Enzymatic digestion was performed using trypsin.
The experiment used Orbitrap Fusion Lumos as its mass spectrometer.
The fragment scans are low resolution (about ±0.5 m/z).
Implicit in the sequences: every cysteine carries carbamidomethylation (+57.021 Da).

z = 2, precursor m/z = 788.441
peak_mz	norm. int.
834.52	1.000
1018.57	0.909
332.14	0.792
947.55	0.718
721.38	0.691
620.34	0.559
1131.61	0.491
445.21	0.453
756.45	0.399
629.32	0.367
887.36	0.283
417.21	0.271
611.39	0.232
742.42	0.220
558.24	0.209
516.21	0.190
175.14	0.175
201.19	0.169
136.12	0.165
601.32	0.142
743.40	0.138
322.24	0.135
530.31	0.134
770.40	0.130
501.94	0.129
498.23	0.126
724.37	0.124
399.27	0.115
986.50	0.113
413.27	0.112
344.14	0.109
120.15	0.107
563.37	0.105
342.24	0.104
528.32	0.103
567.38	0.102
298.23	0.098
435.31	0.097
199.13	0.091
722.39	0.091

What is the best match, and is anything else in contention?
1. TDDILAILTGQLFR (prob. 99%)

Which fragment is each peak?
ion	m/z
y7	834.52
y9	1018.57
b3	332.14
y8	947.55
y6	721.38
y5	620.34
y10	1131.61
b4	445.21
b6	629.32
a4	417.21
b6-H2O	611.39
b7	742.42
b5	558.24
y1	175.14
a6	601.32
b7 M+1	743.40
y2	322.24
a5	530.31
b7-H2O	724.37
imm F	120.15
y4	563.37
y3	435.31
b2-H2O	199.13
y6 M+1	722.39

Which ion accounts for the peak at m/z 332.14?
What appears at m/z 332.14 is b3, namely the first 3 residues (TDD), charge 1+.

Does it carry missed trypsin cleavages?
None were missed.

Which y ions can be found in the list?
y1, y2, y3, y4, y5, y6, y7, y8, y9 and y10.

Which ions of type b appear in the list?
b3, b4, b5, b6 and b7.